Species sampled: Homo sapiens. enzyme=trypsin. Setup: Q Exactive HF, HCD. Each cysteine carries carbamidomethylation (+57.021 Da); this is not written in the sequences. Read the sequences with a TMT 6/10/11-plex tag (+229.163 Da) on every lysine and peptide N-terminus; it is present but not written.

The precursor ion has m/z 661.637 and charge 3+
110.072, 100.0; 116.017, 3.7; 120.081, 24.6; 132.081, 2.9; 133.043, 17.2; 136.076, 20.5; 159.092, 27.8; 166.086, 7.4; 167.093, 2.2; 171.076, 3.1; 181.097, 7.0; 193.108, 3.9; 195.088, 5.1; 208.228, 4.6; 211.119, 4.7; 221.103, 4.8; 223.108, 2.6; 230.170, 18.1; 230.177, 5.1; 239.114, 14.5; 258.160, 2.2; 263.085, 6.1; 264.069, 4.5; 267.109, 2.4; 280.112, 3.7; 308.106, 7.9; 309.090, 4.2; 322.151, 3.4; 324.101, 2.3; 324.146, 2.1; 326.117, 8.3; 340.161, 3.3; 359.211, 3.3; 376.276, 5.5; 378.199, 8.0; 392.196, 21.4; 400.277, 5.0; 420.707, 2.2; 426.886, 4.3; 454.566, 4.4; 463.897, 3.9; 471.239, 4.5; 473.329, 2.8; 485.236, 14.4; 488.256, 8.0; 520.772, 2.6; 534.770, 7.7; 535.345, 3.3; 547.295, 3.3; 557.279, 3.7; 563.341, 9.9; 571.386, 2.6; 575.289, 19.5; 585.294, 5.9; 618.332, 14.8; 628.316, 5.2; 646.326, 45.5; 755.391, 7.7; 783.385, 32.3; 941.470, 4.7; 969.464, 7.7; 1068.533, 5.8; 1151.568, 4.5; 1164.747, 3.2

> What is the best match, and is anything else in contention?
EESAHWVTHTSYCF (very strong, 99%)

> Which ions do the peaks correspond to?
110.072 -> Imm-H; 120.081 -> Imm-F; 133.043 -> Imm-C(cam); 136.076 -> Imm-Y; 159.092 -> Imm-W; 166.086 -> y1; 211.119 -> int(TH-CO); 221.103 -> int(TH-H2O); 230.170 -> cleaved tag; 239.114 -> int(TH); 308.106 -> y2-H2O; 322.151 -> int(THT-H2O); 324.101 -> int(YC); 324.146 -> int(HW); 326.117 -> y2; 340.161 -> int(THT); 359.211 -> b1; 392.196 -> b5 2+; 485.236 -> b6 2+; 488.256 -> b2; 534.770 -> b7 2+; 547.295 -> a3; 557.279 -> b3-H2O; 575.289 -> b3; 585.294 -> b8 2+; 618.332 -> a4; 628.316 -> b4-H2O; 646.326 -> b4; 755.391 -> a5; 783.385 -> b5; 941.470 -> a6; 969.464 -> b6; 1068.533 -> b7; 1151.568 -> b8-H2O

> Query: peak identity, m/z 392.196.
The ion at m/z 392.196 is b5 2+, corresponding to the first 5 residues (EESAH), charge 2+.

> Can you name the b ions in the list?
b1, b2, b3, b4, b5, b6, b7 and b8.

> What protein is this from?
Replication termination factor 2 (RTF2, Q9BY42), residues 293 to 306.

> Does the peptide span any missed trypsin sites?
None were missed.